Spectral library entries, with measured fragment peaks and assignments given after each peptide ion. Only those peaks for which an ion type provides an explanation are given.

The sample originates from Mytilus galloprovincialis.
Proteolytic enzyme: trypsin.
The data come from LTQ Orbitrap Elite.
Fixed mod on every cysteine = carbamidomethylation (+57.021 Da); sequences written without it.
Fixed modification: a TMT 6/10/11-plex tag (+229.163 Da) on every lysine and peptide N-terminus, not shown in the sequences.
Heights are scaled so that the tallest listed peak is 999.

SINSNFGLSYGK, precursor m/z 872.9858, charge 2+
<peaks>
120.080, 28 <imm F>
136.076, 35 <imm Y>
230.170, 999 <tag ion>
289.207, 241 <a1>
317.202, 564 <b1>
376.276, 118 <y1>
402.291, 203 <a2>
412.276, 24 <b2-H2O>
430.286, 193 <b2>
433.297, 252 <y2>
516.333, 69 <a3>
544.328, 220 <b3>
596.361, 178 <y3>
603.366, 115 <a4>
631.361, 143 <b4>
683.392, 247 <y4>
717.409, 113 <a5>
728.377, 22 <b5-NH3>
745.402, 250 <b5>
796.476, 58 <y5>
853.498, 162 <y6>
864.476, 122 <prec-NH3++>
892.471, 94 <b6>
932.463, 34 <b7-NH3>
949.493, 223 <b7>
1000.563, 88 <y7>
1034.584, 64 <a8>
1062.577, 77 <b8>
1114.607, 28 <y8>
1149.608, 56 <b9>
1201.643, 28 <y9>
1315.689, 53 <y10>
1744.961, 86 <prec>
</peaks>
Certainty: 99%

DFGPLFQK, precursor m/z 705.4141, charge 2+
<peaks>
120.081, 175 <imm F>
230.170, 999 <tag ion>
345.197, 496 <b1>
376.275, 241 <y1>
464.270, 147 <a2>
492.265, 139 <b2>
504.334, 103 <y2>
549.287, 318 <b3>
646.340, 87 <b4>
651.403, 182 <y3>
731.429, 270 <a5>
759.423, 184 <b5>
861.541, 55 <y5>
878.494, 59 <a6>
906.489, 55 <b6>
918.557, 83 <y6>
</peaks>
Certainty: 99%

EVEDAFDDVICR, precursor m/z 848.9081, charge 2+
<peaks>
112.087, 172 <imm R-NH3>
120.081, 390 <imm F>
133.043, 222 <imm C(cam)>
158.093, 125 <y1-NH3>
175.119, 999 <y1>
201.124, 297 <int VE-CO>
229.118, 234 <int VE>
230.170, 907 <tag ion>
245.077, 133 <int ED>
263.104, 147 <int FD>
318.124, 786 <y2-NH3>
331.218, 537 <a1>
335.149, 209 <y2>
359.214, 861 <b1>
378.131, 165 <int FDD>
430.285, 182 <a2>
431.208, 252 <y3-NH3>
448.233, 186 <y3>
458.282, 309 <b2>
547.302, 766 <y4>
587.327, 152 <b3>
662.327, 710 <y5>
702.351, 933 <b4>
773.388, 593 <b5>
995.459, 341 <y8>
1150.510, 933 <b8>
</peaks>
Certainty: 99%

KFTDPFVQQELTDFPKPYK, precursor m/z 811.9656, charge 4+
<peaks>
120.081, 217 <imm F>
136.075, 50 <imm Y>
230.170, 999 <tag ion>
376.276, 155 <y1>
587.426, 59 <b1>
636.391, 423 <y3>
733.408, 107 <y14+++>
950.569, 927 <b4>
1047.618, 133 <b5>
1090.689, 187 <y5>
1194.691, 218 <b6>
1237.765, 151 <y6>
1293.761, 95 <b7>
1393.818, 125 <a8>
1421.822, 329 <b8>
</peaks>
Certainty: 99%